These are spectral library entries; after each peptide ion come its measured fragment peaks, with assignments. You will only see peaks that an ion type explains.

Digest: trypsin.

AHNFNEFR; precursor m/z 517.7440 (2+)
963.442(22) <y7>
946.419(7) <y7-NH3>
826.385(100) <y6>
809.359(17) <y6-NH3>
712.341(30) <y5>
695.317(3) <y5-NH3>
565.275(10) <y4>
548.249(4) <y4-NH3>
509.236(8) <precursor-NH3(2+)>
322.185(17) <y2>
209.103(49) <b2>
181.108(20) <a2>
175.117(16) <y1>
120.081(10) <immonium F>
110.071(45) <immonium H>
102.055(6) <immonium E>
Match confidence: 0.99

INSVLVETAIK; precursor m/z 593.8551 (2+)
1073.617(36) <y10>
959.577(72) <y9>
872.547(26) <y8>
773.477(100) <y7>
660.393(41) <y6>
561.327(17) <y5>
432.280(14) <y4>
315.168(15) <b3>
297.155(20) <b3-H2O>
228.134(30) <b2>
147.113(29) <y1>
Match confidence: 0.99

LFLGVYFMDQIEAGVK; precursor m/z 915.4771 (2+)
1569.804(12) <y14>
1456.715(42) <b12>
1399.692(12) <y12>
1300.623(100) <y11>
1137.560(68) <y10>
990.490(51) <y9>
859.451(30) <y8>
744.430(18) <y7>
727.402(7) <y7-NH3>
616.366(14) <y6>
530.333(6) <b5>
503.278(22) <y5>
467.228(4) <int(GVYF)>
431.265(17) <b4>
417.250(14) <int(FLGV)>
403.270(6) <a4>
320.158(6) <int(GVY)>
318.181(19) <int(FLG)>
311.138(6) <int(YF)>
303.202(12) <y3>
270.181(21) <int(LGV)>
261.160(69) <b2>
233.165(69) <a2>
171.113(6) <int(LG)>
147.113(8) <y1>
136.075(13) <immonium Y>
130.086(4) <y1-NH3>
129.102(9) <y1-H2O>
120.080(31) <immonium F>
Match confidence: 0.99

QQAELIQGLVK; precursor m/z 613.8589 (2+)
1080.638(8) <y10-H2O>
1080.602(5) <b10>
1062.596(10) <b10-H2O>
970.593(100) <y9>
963.527(23) <b9-H2O>
899.556(50) <y8>
868.450(4) <b8>
850.442(49) <b8-H2O>
770.511(78) <y7>
665.357(13) <b6-H2O>
657.428(78) <y6>
553.264(17) <b5-NH3>
544.347(43) <y5>
527.324(16) <y5-NH3>
440.178(36) <b4-NH3>
416.287(35) <y4>
359.267(4) <y3>
314.171(8) <int(AEL)>
311.135(46) <b3-NH3>
299.170(8) <int(IQG)>
257.124(15) <b2>
246.181(22) <y2>
240.097(66) <b2-NH3>
171.112(4) <int(GL)>
147.113(32) <y1>
143.118(10) <int(GL-CO)>
101.070(16) <a1>
Match confidence: 0.99